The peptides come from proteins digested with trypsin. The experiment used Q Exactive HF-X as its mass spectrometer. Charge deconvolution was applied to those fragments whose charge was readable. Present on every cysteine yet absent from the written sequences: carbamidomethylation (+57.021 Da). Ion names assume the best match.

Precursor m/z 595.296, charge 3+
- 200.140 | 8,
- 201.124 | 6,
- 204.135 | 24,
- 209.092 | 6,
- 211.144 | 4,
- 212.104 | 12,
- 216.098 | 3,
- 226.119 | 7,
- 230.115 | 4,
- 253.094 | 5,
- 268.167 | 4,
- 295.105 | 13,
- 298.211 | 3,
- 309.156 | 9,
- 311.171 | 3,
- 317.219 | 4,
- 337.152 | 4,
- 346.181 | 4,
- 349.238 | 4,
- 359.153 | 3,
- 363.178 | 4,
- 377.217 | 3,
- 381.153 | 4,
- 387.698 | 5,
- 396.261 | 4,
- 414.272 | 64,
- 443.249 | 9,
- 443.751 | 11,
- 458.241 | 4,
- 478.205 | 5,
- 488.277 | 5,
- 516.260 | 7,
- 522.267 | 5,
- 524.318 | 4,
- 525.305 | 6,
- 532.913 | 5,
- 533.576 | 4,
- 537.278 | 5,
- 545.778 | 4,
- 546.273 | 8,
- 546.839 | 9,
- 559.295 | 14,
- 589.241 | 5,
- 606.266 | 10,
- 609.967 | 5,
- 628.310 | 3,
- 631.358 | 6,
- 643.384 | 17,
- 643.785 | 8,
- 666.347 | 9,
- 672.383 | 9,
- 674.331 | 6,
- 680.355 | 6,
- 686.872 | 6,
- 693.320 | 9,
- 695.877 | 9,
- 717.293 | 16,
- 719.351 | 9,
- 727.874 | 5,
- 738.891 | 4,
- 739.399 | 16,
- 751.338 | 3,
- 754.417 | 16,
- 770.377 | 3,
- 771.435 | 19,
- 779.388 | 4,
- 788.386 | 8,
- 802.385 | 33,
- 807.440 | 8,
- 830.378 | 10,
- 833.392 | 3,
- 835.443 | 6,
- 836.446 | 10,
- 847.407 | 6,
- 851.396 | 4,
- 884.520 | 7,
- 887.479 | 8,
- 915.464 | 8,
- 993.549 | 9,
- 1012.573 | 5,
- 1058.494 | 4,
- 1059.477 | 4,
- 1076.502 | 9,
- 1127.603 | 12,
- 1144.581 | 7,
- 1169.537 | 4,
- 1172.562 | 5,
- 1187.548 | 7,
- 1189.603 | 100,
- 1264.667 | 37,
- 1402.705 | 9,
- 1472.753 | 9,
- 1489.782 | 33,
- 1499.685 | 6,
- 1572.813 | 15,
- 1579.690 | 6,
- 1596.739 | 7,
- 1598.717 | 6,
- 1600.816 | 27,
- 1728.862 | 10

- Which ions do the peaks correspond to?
  m/z 204.135: y2
m/z 317.219: y3
m/z 414.272: y4
m/z 643.384: y6
m/z 771.435: y7
m/z 884.520: y8
m/z 1012.573: y9
m/z 1127.603: y10
m/z 1264.667: y11
m/z 1489.782: y13
m/z 295.105: b2
m/z 396.261: y4-H2O
m/z 525.305: y5-NH3
m/z 754.417: y7-NH3
m/z 377.217: y7-H2O 2+
m/z 1472.753: y13-NH3
m/z 1572.813: y14-H3PO4
m/z 559.295: b5-H3PO4
m/z 674.331: b6-H3PO4
m/z 802.385: b7-H3PO4
m/z 915.464: b8-H3PO4
m/z 458.241: b8-H3PO4 2+
m/z 522.267: b9-H3PO4 2+
m/z 1144.581: b10-H3PO4
m/z 268.167: int. PLG
m/z 363.178: int. PQH
m/z 381.153: int. QHD
m/z 478.205: int. PQHD
m/z 606.266: int. PQHDQ
m/z 719.351: int. PQHDQI

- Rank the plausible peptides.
  LT(+79.97)PQHDQIQTQPLGK
Confidence: firm

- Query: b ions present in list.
  b2.

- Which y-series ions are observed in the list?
  y2, y3, y4, y6, y7, y8, y9, y10, y11 and y13.